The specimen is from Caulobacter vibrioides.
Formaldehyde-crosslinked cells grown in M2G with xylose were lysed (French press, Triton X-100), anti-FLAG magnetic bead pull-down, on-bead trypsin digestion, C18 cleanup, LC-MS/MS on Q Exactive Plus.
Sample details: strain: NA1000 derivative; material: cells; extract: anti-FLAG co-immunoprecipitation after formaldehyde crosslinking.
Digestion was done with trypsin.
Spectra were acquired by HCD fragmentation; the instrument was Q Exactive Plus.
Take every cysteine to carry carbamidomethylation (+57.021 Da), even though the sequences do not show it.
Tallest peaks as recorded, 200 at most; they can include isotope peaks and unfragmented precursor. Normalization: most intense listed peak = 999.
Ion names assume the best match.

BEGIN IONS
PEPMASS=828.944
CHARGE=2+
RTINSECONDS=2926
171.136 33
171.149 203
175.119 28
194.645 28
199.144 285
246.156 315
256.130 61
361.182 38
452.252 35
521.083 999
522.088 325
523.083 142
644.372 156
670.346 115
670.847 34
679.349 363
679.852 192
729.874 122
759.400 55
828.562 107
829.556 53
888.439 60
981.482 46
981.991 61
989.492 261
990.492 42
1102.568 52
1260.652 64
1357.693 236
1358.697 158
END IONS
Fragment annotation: 175.119 = y1 +R | 246.156 = y2 +A | 361.182 = y3 +D | 644.372 = y6 +GLL | 759.400 = y7 +D | 888.439 = y8 +E | 989.492 = y9 +T | 1102.568 = y10 +L | 1260.652 = y12 +GT | 1357.693 = y13 +P | 679.349 = y13^2 | 729.874 = y14^2 +T | 199.144 = b2 +VV | 670.346 = y13-18^2 | 171.149 = a2 | 256.130 = int TPG | 670.847 = y13-18^2 13C | 679.852 = y13^2 13C | 990.492 = y9 13C | 1358.697 = y13 13C
Likeliest peptide: VVTPGTLTEDGLLDAR
Conf.: 99%
Could also be: none
PTMs: none | Formula: C71H121N19O26 | Monoisotopic mass: 1655.8730 Da | Matched intensity: 61% | Bond coverage: 11 of 15 | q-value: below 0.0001 | Observed mass: 1655.873 Da | Stretches of unproven order: G5-T6, G11-L13